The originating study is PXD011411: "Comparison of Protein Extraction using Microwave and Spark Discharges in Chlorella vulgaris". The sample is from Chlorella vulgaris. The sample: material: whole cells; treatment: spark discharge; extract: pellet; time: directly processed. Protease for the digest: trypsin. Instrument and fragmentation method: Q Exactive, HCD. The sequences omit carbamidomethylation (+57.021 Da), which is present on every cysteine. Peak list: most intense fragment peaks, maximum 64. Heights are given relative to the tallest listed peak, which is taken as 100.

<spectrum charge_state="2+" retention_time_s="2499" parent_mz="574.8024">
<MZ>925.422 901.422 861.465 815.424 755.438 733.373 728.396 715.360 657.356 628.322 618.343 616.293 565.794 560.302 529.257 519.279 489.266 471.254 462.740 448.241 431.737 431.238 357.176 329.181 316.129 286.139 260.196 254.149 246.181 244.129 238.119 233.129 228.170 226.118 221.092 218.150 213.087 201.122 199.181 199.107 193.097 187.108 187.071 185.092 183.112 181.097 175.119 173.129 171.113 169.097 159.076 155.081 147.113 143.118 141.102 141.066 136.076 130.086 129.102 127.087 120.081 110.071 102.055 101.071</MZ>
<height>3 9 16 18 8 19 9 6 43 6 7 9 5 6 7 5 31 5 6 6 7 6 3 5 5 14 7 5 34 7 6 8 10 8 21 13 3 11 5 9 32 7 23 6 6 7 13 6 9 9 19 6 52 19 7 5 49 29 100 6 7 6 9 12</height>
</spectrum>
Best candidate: GYLSAPAPSASK (98%)
Elemental formula: C51H81N13O17
Mass error: +2.5 ppm
Bonds covered: 7 of 11
Source protein: Adenylyl-sulfate kinase (D9Q98_009626, A0A9D4TFG7)
Position in protein: 248-259
Taxon: Chlorella vulgaris
Measured neutral mass: 1147.590 Da
Residues the ladder does not order: G1-Y2, P8-S11
Assigned peaks:
129.102	y1-H2O
147.113	y1
136.076	imm. Y
657.356	y7
193.097	a2
489.266	y5
130.086	y1-NH3
221.092	b2
815.424	y9
728.396	y8
560.302	y6
565.794	precursor-H2O(2+)
329.181	y7(2+)
471.254	y5-H2O
Probable co-eluting peptide: DAVKDVASDVK (2+), giving b2 187.071, y2 246.181, b3 286.139, y4 448.241, y5 519.279, y6 618.343, y7 733.373, y8 861.465, b9 901.422